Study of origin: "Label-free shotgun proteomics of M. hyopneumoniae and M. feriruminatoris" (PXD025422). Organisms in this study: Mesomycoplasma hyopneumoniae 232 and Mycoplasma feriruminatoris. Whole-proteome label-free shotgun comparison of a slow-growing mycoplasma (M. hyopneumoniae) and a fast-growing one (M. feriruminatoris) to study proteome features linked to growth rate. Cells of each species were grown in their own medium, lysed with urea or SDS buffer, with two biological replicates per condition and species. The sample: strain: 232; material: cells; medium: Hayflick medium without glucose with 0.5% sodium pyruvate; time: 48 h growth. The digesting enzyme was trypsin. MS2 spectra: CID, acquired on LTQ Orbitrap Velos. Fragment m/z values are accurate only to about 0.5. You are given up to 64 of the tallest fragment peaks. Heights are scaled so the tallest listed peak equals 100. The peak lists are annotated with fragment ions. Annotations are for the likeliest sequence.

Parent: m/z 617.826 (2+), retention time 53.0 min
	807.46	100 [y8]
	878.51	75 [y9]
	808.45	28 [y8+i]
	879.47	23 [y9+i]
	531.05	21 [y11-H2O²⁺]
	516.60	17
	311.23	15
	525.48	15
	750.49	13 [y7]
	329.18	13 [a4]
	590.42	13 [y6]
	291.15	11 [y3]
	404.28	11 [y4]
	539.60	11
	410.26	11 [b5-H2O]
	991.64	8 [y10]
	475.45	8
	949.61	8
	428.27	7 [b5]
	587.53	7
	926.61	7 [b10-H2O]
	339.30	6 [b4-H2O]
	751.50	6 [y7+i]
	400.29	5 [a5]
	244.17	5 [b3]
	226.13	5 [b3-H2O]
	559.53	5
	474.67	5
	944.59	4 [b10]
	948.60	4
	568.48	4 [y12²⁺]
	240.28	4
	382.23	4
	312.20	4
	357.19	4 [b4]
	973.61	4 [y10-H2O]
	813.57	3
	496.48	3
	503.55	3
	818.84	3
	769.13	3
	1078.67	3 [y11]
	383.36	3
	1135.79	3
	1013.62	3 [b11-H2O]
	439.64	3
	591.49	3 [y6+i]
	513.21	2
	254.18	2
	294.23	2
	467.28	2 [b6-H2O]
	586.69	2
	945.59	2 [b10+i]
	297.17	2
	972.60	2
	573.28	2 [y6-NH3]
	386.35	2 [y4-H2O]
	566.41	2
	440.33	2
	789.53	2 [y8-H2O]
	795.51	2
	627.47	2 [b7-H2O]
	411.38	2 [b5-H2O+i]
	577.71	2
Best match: VGSIAGC(cam)SVLSGK
Confidence: 99%
PTMs: carbamidomethylation on C7 | Calculated mass: 1233.6387 Da | Share of listed intensity explained: 73% | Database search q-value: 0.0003 | Organism: Mesomycoplasma hyopneumoniae | Residues the ladder does not order: S8-V9, S11-K13